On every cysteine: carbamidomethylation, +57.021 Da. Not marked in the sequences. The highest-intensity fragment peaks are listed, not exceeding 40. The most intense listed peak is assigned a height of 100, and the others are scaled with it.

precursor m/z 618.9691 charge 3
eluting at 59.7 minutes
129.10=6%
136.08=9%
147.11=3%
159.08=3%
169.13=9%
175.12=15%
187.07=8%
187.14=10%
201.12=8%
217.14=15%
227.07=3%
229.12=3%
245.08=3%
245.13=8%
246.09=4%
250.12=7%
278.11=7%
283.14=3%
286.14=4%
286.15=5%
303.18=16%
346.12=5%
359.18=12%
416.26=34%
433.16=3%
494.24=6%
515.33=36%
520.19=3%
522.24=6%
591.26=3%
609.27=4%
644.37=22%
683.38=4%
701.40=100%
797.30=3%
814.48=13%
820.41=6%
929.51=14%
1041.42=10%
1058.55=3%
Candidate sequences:
1) IMNYSSTEDLGEVLQR	very strong, 99%
Molecular formula: C78H127N21O29S
Mass error: +1.4 ppm
Explained intensity: 90%
Source protein: Membrane protease subunit, stomatin/prohibitin-like protein (SMUL_0240, A0AA86AKG7)
Location: 110-125
Taxon: Sulfurospirillum multivorans
Neutral mass: 1853.885 Da
Ions assigned: y1 at 175.12, y2 at 303.18, y3 at 416.26, y4 at 515.33, y5 at 644.37, y6 at 701.40, y7 at 814.48, y8 at 929.51, y9 at 1058.55, b2 at 245.13, b3 at 359.18, b4 at 522.24, b5 at 609.27, b9 at 1041.42, y2-NH3 at 286.15, y6-H2O at 683.38, b5-H2O at 591.26, a2 at 217.14, a4 at 494.24, int(GE-CO) at 159.08, int(GE) at 187.07, int(DL-CO) at 201.12, int(ED-H2O) at 227.07, int(DL) at 229.12, int(ED) at 245.08, int(MN) at 246.09, int(NY-CO) at 250.12, int(NY) at 278.11, int(DLG) at 286.14, int(TED) at 346.12, int(STED) at 433.16, Imm-Y at 136.08

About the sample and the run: The study's record names Sulfurospirillum multivorans and Sulfurospirillum cavolei NBRC 109482. Conditions of this sample: material: cells; extract: crude extract, short SDS gel cleanup. Digest: trypsin. The peptide ions were fragmented by HCD; the mass spectrometer was Orbitrap Fusion.